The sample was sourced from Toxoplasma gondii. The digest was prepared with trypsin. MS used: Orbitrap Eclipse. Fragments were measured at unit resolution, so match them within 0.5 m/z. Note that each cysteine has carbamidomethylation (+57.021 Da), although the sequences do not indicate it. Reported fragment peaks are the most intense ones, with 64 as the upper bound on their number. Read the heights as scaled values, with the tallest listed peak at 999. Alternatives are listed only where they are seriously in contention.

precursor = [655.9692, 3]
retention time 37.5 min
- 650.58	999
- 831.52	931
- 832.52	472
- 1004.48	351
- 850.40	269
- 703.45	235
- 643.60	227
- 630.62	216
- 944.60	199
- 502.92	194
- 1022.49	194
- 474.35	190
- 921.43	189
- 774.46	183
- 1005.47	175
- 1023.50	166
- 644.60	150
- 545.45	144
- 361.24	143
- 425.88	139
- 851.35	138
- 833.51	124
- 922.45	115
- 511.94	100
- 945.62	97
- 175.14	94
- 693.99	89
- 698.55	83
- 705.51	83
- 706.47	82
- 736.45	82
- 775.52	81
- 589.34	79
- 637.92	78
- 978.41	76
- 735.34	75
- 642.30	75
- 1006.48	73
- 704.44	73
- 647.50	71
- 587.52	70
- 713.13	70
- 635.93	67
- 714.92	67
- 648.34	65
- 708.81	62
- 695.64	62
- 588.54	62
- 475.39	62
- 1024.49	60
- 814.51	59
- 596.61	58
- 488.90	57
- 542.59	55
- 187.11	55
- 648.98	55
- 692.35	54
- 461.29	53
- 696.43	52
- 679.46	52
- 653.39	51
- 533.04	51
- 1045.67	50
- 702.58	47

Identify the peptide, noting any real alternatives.
CRDTSDDATLGANDISVR
Estimated probability: 99%

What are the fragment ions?
175.14 → y1
361.24 → y3
425.88 → b7²⁺
461.29 → b8²⁺
474.35 → y4
475.39 → y4+i
502.92 → b9-H2O²⁺
511.94 → b9²⁺
589.34 → y5
703.45 → y6
704.44 → y6+i
735.34 → b6
774.46 → y7
775.52 → y7+i
814.51 → y8-NH3
831.52 → y8
832.52 → y8+i
850.40 → b7
851.35 → b7+i
921.43 → b8
922.45 → b8+i
944.60 → y9
945.62 → y9+i
1004.48 → b9-H2O
1005.47 → b9-H2O+i
1022.49 → b9
1045.67 → y10

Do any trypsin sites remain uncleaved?
Yes, 1; the enzyme did not cut after R2.